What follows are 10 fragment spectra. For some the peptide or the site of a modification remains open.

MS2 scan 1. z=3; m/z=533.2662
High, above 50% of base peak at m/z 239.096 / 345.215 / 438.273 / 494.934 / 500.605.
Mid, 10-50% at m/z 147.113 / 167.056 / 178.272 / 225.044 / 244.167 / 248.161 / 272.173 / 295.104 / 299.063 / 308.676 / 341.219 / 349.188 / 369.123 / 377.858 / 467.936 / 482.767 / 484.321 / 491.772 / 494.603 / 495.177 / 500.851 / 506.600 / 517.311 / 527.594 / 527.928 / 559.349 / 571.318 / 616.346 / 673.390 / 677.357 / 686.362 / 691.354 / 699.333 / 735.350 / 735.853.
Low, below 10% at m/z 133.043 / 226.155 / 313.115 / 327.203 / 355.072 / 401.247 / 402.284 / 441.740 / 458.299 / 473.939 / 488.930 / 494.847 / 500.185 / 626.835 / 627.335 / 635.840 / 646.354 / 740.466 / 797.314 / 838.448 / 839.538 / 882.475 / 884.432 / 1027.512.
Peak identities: 147.11 y1 +K; 248.16 y2 +T; 345.22 y3 +P; 458.30 y4 +L; 559.35 y5 +T; 673.39 y6 +N; 401.25 y7(2+) +K; 735.35 y12(2+); 797.31 b6; 327.20 y3-18; 571.32 y10-98(2+); 635.84 y11-98(2+); 686.36 y12-98(2+); 699.33 b6-98; 626.84 b11-98(2+); 677.36 b12-98(2+); 500.61 parent-98(3+); 527.59 parent-17(3+); 527.93 parent-17(3+)+i; 627.34 b11-98(2+)+i; 735.85 y12(2+)+i
Proposed sequence: KTET(+79.97)QEKNTLPTK (0.90); alternatively KT(+79.97)ETQEKNTLPTK (0.05)
These differ only in where the modification sits.
Theoretical neutral mass: 1596.7760 Da; Precursor mass error: +0.5 ppm; Intensity explained: 33%

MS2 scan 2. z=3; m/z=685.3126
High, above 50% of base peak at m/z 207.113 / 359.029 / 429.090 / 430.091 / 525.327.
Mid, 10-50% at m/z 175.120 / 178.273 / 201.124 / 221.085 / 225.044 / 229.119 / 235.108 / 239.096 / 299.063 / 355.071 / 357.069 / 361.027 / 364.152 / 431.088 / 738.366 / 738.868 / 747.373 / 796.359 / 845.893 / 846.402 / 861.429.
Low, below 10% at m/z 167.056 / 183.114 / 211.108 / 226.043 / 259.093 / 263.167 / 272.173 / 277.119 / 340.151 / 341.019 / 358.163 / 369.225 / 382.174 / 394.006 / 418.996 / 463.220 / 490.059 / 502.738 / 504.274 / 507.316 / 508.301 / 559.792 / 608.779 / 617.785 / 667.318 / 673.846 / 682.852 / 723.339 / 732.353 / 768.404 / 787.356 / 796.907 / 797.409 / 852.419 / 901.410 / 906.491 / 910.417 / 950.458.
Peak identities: 175.12 y1 +R; 525.33 y4 +PPR; 263.17 y4(2+); 502.74 y8(2+); 617.79 y10(2+) +ET; 667.32 y11(2+) +V; 796.36 y13(2+) +EE; 845.89 y14(2+) +V; 910.42 y15(2+) +E; 235.11 b2 +SF; 364.15 b3 +E; 463.22 b4 +V; 507.32 y4-18; 508.30 y4-17; 906.49 y8-98; 504.27 y9-98(2+); 608.78 y10-18(2+); 682.85 y12-98(2+); 747.37 y13-98(2+); 787.36 y13-18(2+); 796.91 y14-98(2+); 861.43 y15-98(2+); 901.41 y15-18(2+); 207.11 a2; 201.12 int. EV-28; 211.11 int. EV-18; 229.12 int. EV; 259.09 int. EE; 277.12 int. FE; 340.15 int. EVE-18; 358.16 int. EVE; 797.41 y14-98(2+)+i; 846.40 y14(2+)+i
Proposed sequence: SFEVEEVETPNST(+79.97)PPRR (0.55); alternatively SFEVEEVETPNS(+79.97)TPPRR (0.40); alternatively SFEVEEVET(+79.97)PNSTPPRR (0.05)
These differ only in where the modification sits.

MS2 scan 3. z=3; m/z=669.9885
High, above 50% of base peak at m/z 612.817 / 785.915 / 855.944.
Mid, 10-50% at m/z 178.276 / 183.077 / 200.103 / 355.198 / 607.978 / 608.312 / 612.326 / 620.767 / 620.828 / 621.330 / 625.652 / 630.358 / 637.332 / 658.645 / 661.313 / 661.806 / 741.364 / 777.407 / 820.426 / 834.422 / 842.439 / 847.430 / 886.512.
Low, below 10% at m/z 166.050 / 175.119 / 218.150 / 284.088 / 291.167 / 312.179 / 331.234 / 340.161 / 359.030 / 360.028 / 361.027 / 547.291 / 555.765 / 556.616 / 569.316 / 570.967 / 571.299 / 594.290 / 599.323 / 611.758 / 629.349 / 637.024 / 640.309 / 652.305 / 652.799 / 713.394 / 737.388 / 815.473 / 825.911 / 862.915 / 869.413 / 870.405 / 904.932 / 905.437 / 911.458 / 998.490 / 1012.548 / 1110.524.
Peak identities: 218.15 y2 +AK; 331.23 y3 +L; 815.47 y7; 886.51 y8 +A; 629.35 y11(2+) +ENK; 737.39 y13(2+) +SE; 785.92 y14(2+) +P; 869.41 y15(2+) +S(+79.97); 904.93 y16(2+) +A; 200.10 b2 +AQ; 777.41 y14-17(2+); 820.43 y15-98(2+); 855.94 y16-98(2+); 183.08 b2-17; 340.16 b4-98; 637.33 parent-98(3+); 905.44 y16(2+)+i
Proposed sequence: AQAS(+79.97)PSEENKANKNQLAK (0.99)
Theoretical neutral mass: 2006.9422 Da; Precursor mass error: +0.7 ppm; Intensity explained: 37%

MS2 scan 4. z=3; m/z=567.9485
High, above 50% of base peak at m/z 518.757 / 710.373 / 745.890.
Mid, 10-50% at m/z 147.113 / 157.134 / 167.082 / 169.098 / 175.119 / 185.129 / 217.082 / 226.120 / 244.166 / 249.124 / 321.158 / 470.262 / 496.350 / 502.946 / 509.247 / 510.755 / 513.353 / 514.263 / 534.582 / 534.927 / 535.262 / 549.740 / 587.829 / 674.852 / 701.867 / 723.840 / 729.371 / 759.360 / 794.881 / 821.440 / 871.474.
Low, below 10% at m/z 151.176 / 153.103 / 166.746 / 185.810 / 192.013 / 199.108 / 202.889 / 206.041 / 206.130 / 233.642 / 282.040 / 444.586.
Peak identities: none made
Proposed sequence: unidentified

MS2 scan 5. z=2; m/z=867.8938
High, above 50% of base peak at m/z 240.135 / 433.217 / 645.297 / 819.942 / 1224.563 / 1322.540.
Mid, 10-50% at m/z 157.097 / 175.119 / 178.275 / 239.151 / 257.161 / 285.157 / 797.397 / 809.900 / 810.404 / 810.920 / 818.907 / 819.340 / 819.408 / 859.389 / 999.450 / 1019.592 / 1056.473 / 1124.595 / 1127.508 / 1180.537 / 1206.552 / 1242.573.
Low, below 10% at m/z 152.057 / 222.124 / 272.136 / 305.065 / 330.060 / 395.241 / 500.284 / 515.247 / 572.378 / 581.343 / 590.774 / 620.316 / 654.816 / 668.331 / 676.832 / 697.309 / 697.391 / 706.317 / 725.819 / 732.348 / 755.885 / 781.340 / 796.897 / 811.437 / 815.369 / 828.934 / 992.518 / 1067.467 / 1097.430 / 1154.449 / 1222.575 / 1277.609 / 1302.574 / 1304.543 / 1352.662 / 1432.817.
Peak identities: 175.12 y1 +R; 433.22 y4 +GNS; 645.30 y6 +PD; 1097.43 y10; 1154.45 y11 +G; 1322.54 y13 +PA; 725.82 y14(2+) +K; 157.10 b2 +GV; 285.16 b3 +Q; 581.34 b6 +KPA; 1302.57 b13; 815.37 y8-98; 999.45 y10-98; 1056.47 y11-98; 1127.51 y12-98; 1224.56 y13-98; 1352.66 y14-98; 676.83 y14-98(2+); 781.34 y15-17(2+); 395.24 b4-18; 992.52 b11-98; 257.16 a3; 818.91 parent-98(2+); 859.39 parent-17(2+); 819.41 parent-98(2+)+i
Proposed sequence: GVQKPAGPSTS(+79.97)PDGNSR (0.75); alternatively GVQKPAGPST(+79.97)SPDGNSR (0.15); alternatively GVQKPAGPS(+79.97)TSPDGNSR (0.10)
These differ only in where the modification sits.

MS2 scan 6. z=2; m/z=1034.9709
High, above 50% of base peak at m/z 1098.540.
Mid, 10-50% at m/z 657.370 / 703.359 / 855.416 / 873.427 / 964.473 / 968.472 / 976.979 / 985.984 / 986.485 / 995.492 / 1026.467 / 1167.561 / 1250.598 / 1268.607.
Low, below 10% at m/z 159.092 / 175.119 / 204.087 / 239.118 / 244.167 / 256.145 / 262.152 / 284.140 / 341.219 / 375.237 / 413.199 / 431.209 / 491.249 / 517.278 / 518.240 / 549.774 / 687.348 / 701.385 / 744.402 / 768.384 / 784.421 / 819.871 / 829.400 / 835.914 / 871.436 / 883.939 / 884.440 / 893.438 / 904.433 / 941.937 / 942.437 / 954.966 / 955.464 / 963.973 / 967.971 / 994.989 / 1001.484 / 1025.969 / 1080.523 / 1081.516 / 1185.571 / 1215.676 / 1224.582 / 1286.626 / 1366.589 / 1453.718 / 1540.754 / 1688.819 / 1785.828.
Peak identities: 175.12 y1 +R; 262.15 y2 +S; 375.24 y3 +L; 657.37 y6 +PAN; 744.40 y7 +S; 904.43 y8 +C(+57.02); 1001.48 y9 +P; 1098.54 y10 +P; 549.77 y10(2+); 1366.59 y12 +TS(+79.97); 819.87 y15(2+) +SGK; 941.94 y17(2+) +PF; 284.14 b2 +WP; 431.21 b3 +F; 518.24 b4 +S; 703.36 b6 +GK; 1080.52 y10-18; 1081.52 y10-17; 1167.56 y11-98; 1268.61 y12-98; 1453.72 y14-98; 1540.75 y15-98; 413.20 b3-18; 873.43 b8-98; 855.42 b16-98(2+); 256.15 a2; 985.98 parent-98(2+); 1025.97 parent-18(2+); 1026.47 parent-17(2+); 517.28 int. PFSGK; 159.09 W immonium; 942.44 y17(2+)+i; 986.49 parent-98(2+)+i
Proposed sequence: WPFSGKTS(+79.97)PPC(+57.02)SPANLSR (0.90); alternatively WPFSGKT(+79.97)SPPC(+57.02)SPANLSR (0.05)
These differ only in where the modification sits.
Theoretical neutral mass: 2067.9238 Da; Precursor mass error: +1.7 ppm; Intensity explained: 64%

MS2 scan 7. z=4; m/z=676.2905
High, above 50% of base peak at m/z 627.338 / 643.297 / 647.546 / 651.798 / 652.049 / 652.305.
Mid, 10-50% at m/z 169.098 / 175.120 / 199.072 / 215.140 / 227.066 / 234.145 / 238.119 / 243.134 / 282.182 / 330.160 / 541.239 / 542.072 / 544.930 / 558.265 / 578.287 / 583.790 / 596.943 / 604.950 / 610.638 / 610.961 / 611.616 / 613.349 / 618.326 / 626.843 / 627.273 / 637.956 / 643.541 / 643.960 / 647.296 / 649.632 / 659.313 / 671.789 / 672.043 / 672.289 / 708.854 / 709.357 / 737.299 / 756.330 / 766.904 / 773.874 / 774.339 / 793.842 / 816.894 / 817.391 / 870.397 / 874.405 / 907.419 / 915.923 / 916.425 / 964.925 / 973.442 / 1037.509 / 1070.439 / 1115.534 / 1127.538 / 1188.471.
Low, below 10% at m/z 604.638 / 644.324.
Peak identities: none made
Proposed sequence: unidentified

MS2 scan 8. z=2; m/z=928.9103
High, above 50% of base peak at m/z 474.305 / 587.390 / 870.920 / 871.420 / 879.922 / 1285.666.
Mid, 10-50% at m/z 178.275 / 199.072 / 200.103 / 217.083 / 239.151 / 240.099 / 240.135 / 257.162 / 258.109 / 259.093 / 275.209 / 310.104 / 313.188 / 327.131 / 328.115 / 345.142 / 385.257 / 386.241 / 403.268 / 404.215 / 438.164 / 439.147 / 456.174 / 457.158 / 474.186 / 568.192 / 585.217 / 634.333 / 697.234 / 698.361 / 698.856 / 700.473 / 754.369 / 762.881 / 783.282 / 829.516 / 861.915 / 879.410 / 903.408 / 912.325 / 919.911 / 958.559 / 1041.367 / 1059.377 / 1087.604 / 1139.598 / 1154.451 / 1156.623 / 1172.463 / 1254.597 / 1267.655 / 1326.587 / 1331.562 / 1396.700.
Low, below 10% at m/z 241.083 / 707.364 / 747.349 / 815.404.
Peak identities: 275.21 y2 +KK; 403.27 y3 +Q; 474.31 y4 +A; 587.39 y5 +L; 700.47 y6 +I; 829.52 y7 +E; 958.56 y8 +E; 1087.60 y9 +E; 1254.60 y10 +S(+79.97); 217.08 b2 +ES; 474.19 b4 +EQ; 385.26 y3-18; 386.24 y3-17; 1156.62 y10-98; 1285.67 y11-98; 707.36 y12-98(2+); 747.35 y12-18(2+); 815.40 y14-98(2+); 199.07 b2-18; 328.12 b3-18; 456.17 b4-18; 457.16 b4-17; 585.22 b5-18; 1059.38 b9-98; 1172.46 b10-98; 879.92 parent-98(2+); 919.91 parent-18(2+); 200.10 int. AQ; 240.10 int. EQ-18; 241.08 int. EE-18; 257.16 int. QK; 258.11 int. EQ; 259.09 int. EE; 313.19 int. LAQ; 327.13 int. SEQ-18; 345.14 int. SEQ
Proposed sequence: ESEQES(+79.97)EEEILAQKK (0.99)
Theoretical neutral mass: 1855.8088 Da; Precursor mass error: -1.5 ppm; Intensity explained: 63%

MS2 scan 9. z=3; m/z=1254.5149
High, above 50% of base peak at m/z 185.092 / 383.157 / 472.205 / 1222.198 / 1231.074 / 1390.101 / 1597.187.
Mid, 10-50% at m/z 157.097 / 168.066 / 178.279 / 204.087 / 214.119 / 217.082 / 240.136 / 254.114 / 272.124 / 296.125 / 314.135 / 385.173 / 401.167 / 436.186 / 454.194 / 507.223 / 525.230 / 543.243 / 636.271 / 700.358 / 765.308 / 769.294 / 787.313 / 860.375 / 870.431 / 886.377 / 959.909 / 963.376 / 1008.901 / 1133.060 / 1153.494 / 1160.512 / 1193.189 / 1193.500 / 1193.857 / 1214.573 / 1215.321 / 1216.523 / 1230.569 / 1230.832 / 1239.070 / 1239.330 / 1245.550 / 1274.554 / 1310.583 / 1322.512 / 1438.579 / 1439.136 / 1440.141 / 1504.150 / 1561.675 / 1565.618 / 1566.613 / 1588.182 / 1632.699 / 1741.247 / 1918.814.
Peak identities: 436.19 y3 +C(+57.02)EK; 507.22 y4 +A; 254.11 y4(2+); 636.27 y5 +E; 765.31 y6 +E; 383.16 y6(2+); 1008.90 y17(2+); 1438.58 y24(2+); 185.09 b2 +SP; 272.12 b3 +S; 401.17 b4 +E; 472.21 b5 +A; 543.24 b6 +A; 787.31 b8 +DE; 886.38 b9 +V; 963.38 y8-98; 1322.51 y12-98; 1565.62 y14-98; 1918.81 y17-98; 959.91 y17-98(2+); 1439.14 y25-98(2+); 454.19 b5-18; 525.23 b6-18; 769.29 b8-18; 157.10 a2; 217.08 int. SE; 296.13 int. PSE-18; 314.14 int. PSE; 385.17 int. PSEA; 1566.61 y14-98+i
Proposed sequence: SPSEAADEVC(+57.02)ALEEKEPQKNESSNAS(+79.97)EEEAC(+57.02)EK (0.80); alternatively SPSEAADEVC(+57.02)ALEEKEPQKNESS(+79.97)NASEEEAC(+57.02)EK (0.10); alternatively SPSEAADEVC(+57.02)ALEEKEPQKNES(+79.97)SNASEEEAC(+57.02)EK (0.10)
These differ only in where the modification sits.

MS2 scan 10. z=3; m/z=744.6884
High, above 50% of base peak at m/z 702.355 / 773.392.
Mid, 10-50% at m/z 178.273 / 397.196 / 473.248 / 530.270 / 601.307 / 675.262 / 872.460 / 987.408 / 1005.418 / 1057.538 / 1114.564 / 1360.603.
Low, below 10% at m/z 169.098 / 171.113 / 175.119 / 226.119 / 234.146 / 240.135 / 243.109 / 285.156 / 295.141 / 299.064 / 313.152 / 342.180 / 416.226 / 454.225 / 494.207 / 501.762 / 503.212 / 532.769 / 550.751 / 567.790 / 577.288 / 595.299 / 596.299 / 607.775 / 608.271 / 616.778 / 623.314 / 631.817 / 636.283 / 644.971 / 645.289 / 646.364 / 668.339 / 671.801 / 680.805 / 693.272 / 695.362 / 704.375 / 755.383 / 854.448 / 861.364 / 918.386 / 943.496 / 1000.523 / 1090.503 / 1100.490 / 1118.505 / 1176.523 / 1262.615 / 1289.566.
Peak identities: 175.12 y1 +R; 416.23 y4 +PGS; 473.25 y5 +G; 530.27 y6 +G; 601.31 y7 +A; 702.36 y8 +T; 773.39 y9 +A; 872.46 y10 +V; 943.50 y11 +A; 1000.52 y12 +G; 1057.54 y13 +G; 1114.56 y14 +G; 693.27 b6; 861.36 b8 +PA; 918.39 b9 +G; 1005.42 b10 +S; 503.21 b10(2+); 1118.51 b11 +L; 616.78 b13(2+) +GG; 1289.57 b14 +G; 645.29 b14(2+); 1360.60 b15 +A; 680.81 b15(2+); 755.38 y9-18; 854.45 y10-18; 397.20 b4-98; 595.30 b6-98; 675.26 b6-18; 987.41 b10-18; 454.23 b10-98(2+); 494.21 b10-18(2+); 1100.49 b11-18; 550.75 b11-18(2+); 567.79 b13-98(2+); 607.78 b13-18(2+); 596.30 b14-98(2+); 636.28 b14-18(2+); 631.82 b15-98(2+); 671.80 b15-18(2+); 1090.50 a11; 169.10 int. PA; 171.11 int. LG; 226.12 int. PAG; 243.11 int. GGGA; 285.16 int. LGGG; 313.15 int. PAGS; 608.27 b13-18(2+)+i
Proposed sequence: RNGS(+79.97)PTPAGSLGGGAVATAGGPGSR (0.95)
Theoretical neutral mass: 2231.0444 Da; Precursor mass error: -0.5 ppm; Intensity explained: 86%

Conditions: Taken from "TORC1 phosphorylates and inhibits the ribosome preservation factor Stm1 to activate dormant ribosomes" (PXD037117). Species listed for the study: Saccharomyces cerevisiae and Homo sapiens. The measurements were made on Orbitrap Fusion Lumos.